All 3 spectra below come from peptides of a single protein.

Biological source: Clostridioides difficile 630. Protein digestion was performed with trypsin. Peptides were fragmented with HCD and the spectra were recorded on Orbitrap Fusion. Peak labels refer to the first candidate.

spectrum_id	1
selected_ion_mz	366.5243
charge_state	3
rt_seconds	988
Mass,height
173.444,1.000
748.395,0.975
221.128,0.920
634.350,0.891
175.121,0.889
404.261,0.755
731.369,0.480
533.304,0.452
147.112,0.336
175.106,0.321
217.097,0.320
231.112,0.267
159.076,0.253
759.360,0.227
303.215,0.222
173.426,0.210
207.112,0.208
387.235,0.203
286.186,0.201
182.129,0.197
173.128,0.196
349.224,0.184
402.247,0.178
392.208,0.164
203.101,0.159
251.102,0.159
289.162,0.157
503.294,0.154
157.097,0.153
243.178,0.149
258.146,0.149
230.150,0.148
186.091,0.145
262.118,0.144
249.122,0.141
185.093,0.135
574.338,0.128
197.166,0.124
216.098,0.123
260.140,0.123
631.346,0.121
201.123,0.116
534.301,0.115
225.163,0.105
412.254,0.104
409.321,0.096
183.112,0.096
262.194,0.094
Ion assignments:
mz,ion
175.106,a2
175.121,y1
185.093,b2-H2O
203.101,b2
216.098,int. NT
221.128,int. TF-CO
230.150,int. TK
231.112,int. TF-H2O
249.122,int. TF
258.146,y4-H2O++
262.118,int. FN
286.186,y2-NH3
303.215,y2
387.235,y3-NH3
404.261,y3
533.304,y4
634.350,y5
731.369,y6-NH3
748.395,y6
Putative peptide: TTFNTETKR [99%]

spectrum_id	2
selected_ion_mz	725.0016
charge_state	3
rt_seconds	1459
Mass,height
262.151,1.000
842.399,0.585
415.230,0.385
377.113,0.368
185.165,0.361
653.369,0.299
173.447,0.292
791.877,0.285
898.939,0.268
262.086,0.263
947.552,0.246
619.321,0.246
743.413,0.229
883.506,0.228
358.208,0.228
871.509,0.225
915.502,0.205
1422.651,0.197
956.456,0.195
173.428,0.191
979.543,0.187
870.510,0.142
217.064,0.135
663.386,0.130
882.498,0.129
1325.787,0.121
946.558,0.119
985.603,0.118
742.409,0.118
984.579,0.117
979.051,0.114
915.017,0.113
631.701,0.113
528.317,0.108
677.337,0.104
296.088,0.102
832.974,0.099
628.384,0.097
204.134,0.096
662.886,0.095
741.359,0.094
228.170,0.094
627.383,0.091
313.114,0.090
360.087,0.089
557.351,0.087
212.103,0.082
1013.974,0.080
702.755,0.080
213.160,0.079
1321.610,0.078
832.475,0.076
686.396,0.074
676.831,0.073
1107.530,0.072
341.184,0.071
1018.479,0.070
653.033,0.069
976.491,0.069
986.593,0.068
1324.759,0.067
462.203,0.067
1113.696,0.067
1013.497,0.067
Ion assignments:
mz,ion
262.086,b2
262.151,y2
313.114,b3-CH4SO
360.087,b3-NH3
377.113,b3
619.321,y11++
676.831,y12++
677.337,y12++ M+1
741.359,y13++
791.877,y14++
842.399,y15++
898.939,y16++
956.456,y17++
1107.530,y10-NH3
Putative peptide: M[Oxidation]NDITTEDISGNRIYGDSR [99%]

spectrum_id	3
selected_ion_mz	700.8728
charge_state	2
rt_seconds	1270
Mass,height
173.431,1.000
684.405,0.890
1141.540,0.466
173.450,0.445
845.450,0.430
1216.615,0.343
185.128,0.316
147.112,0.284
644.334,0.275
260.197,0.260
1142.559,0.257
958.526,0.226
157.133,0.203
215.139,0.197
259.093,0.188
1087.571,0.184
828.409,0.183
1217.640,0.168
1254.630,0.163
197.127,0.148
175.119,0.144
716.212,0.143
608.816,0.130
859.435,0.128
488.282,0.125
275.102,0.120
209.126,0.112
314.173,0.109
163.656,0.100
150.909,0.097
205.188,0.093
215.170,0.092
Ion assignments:
mz,ion
147.112,y1
157.133,a2
185.128,b2
259.093,int. EE
260.197,y2
314.173,b3
608.816,y10++
644.334,y11++
828.409,y7-NH3
845.450,y7
958.526,y8
1087.571,y9
1141.540,b10
1216.615,y10
1254.630,b11
Putative peptide: IAEELGNREEIK [99%]

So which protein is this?
Cell wall protein cwp22 (cwp22, Q183E7).

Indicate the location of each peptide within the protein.
TTFNTETKR (436-444), IAEELGNREEIK (457-468), MNDITTEDISGNRIYGDSR (536-554).

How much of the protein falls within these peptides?
Residue count: 40 covered of 644 total (6%).